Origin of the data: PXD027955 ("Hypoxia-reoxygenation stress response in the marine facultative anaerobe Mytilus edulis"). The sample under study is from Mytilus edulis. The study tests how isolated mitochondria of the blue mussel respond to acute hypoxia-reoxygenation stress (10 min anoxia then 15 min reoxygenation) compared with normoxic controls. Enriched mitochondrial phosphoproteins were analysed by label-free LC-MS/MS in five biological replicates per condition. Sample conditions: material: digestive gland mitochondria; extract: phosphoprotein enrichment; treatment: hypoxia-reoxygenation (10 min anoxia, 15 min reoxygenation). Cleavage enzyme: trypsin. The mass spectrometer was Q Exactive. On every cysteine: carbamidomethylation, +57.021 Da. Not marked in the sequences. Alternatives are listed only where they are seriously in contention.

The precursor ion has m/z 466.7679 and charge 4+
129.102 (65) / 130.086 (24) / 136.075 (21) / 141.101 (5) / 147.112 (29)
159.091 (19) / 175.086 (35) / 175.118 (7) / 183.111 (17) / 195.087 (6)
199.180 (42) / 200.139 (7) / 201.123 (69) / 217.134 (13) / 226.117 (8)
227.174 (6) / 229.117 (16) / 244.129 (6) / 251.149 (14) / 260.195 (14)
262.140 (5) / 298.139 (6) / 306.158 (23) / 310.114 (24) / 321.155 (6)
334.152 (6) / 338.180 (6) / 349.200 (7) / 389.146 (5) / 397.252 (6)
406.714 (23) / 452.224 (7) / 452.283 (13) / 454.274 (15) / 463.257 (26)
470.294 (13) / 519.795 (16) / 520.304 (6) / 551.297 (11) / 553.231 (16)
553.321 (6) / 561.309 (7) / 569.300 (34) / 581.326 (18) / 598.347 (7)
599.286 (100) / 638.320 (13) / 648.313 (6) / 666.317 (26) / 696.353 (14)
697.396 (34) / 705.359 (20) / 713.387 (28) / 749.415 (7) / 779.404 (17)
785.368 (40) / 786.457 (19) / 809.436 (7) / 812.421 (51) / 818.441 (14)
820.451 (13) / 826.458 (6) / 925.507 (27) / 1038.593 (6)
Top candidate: DLKLENLLLDKDGHIK [99%]
Calculated mass: 1863.0466 Da | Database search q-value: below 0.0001 | Protein's organism: Mytilus edulis | Observed mass: 1863.042 Da | Order not fixed by the main ion series: D1-L2, K3-L4, E5-N6
Annotation: 129.102 (y1-H2O+) | 130.086 (y1-NH3+) | 147.112 (y1+) | 195.087 (int. GH) | 199.180 (int. LL-CO) | 201.123 (a2+) | 227.174 (int. LL) | 229.117 (b2+) | 244.129 (int. DK) | 251.149 (int. HI) | 260.195 (y2+) | 310.114 (int. DGH) | 349.200 (y6++) | 397.252 (y3+) | 406.714 (y7++) | 452.283 (b4-H2O+) | 454.274 (y4+) | 463.257 (y8++) | 470.294 (b4+) | 519.795 (y9++) | 551.297 (y5-H2O+) | 569.300 (y5+) | 581.326 (b5-H2O+) | 696.353 (b6-NH3+) | 697.396 (y6+) | 713.387 (b6+) | 809.436 (b7-NH3+) | 812.421 (y7+) | 826.458 (b7+) | 925.507 (y8+) | 1038.593 (y9+)